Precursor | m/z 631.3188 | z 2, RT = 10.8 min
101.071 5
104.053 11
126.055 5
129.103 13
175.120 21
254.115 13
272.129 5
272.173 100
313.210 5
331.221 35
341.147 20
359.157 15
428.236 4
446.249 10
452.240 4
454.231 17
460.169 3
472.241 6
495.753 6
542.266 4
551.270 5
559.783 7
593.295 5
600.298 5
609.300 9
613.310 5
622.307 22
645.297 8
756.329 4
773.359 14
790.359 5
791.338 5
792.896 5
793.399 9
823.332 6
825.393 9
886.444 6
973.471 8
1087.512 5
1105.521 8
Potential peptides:
- [+42.0106]-TQSIQTDDRR (90%)
Mods: acetylation on the N-terminus
Chemical formula: C49H84N18O21
Precursor error: +13.6 ppm
Share of listed intensity explained: 54%
Bond coverage: 8 of 9
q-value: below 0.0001
Source protein: Nif-specific regulatory protein (nifA-1, Q72AP3)
Residues: 2-11
Measured neutral mass: 1260.623 Da
Peaks accounted for: {"imm. Q": 101.071, "y1": 175.120, "b2-H2O": 254.115, "y2-H2O": 313.210, "y2": 331.221, "b3-H2O": 341.147, "b3": 359.157, "y3-H2O": 428.236, "y3": 446.249, "y7++": 452.240, "b4-H2O": 454.231, "internal QTDD": 460.169, "b4": 472.241, "y8++": 495.753, "y9-NH3++": 551.270, "y9++": 559.783, "b5": 600.298, "prec-H2O++": 622.307, "y5-NH3": 645.297, "y6-NH3": 773.359, "y7-NH3": 886.444, "y8-NH3": 973.471, "b9": 1087.512}

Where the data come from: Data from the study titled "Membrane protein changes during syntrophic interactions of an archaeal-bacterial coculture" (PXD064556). The study covers Nitratidesulfovibrio vulgaris str. Hildenborough and Methanococcus maripaludis S2. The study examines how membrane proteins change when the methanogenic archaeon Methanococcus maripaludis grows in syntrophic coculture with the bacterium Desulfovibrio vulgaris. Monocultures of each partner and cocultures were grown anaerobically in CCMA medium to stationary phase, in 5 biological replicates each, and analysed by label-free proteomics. The sample: material: whole cells; medium: CCMA medium, anaerobic, 37 °C; time: stationary phase. Protease used: trypsin. Instrument: Orbitrap Exploris 480 (fragmentation by HCD).